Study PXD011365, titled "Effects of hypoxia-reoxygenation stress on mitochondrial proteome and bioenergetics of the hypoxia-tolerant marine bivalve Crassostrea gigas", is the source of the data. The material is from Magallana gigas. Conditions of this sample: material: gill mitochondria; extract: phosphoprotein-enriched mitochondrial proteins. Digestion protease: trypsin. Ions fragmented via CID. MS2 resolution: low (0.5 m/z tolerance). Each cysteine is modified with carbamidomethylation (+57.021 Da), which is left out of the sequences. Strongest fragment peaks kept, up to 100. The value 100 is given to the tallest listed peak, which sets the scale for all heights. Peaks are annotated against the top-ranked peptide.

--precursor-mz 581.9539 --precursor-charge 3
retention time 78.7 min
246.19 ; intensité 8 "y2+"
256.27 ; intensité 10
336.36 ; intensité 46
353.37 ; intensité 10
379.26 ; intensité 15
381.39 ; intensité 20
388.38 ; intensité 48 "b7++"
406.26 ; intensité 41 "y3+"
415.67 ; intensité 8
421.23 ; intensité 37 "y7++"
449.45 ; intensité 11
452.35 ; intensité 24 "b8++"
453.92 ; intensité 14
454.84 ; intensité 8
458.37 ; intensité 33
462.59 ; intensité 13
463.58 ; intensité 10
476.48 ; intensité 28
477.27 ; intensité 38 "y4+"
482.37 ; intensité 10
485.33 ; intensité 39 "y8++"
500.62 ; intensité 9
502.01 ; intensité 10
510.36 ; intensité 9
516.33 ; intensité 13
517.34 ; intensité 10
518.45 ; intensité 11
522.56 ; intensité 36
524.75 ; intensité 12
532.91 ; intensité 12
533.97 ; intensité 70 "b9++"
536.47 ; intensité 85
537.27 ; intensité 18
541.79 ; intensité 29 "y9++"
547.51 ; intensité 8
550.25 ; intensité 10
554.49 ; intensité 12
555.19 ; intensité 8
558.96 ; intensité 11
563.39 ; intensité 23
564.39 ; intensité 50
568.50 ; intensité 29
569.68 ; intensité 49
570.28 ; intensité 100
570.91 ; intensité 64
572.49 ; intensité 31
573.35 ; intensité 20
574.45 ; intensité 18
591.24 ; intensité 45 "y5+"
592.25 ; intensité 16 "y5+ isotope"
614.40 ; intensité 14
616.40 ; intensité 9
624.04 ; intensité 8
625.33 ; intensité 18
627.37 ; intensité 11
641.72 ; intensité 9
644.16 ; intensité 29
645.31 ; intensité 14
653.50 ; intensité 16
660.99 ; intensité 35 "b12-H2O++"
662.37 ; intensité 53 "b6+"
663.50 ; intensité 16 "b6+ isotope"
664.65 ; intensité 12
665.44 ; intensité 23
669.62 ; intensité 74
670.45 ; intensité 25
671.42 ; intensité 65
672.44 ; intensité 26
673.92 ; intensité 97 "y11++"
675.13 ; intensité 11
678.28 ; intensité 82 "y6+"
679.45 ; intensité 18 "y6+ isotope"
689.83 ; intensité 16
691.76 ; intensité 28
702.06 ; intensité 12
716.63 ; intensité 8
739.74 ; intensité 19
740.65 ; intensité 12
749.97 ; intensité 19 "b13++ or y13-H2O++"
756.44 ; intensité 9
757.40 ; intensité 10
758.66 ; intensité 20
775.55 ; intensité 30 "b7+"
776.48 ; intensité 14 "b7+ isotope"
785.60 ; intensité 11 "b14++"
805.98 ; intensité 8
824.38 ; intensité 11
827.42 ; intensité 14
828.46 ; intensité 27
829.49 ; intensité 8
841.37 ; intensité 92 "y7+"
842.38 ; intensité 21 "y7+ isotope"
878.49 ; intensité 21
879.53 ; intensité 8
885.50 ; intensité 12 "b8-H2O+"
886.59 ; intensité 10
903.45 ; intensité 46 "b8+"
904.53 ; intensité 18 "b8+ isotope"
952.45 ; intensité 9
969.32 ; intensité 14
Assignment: QVGLTYIQYSNACAR
Reliability: firm, 99%
Next best: none
Mods: only the fixed ones; Calculated mass: 1742.8410 Da; Bonds covered: 10 of 14; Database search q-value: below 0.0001; Precursor neutral mass: 1742.840 Da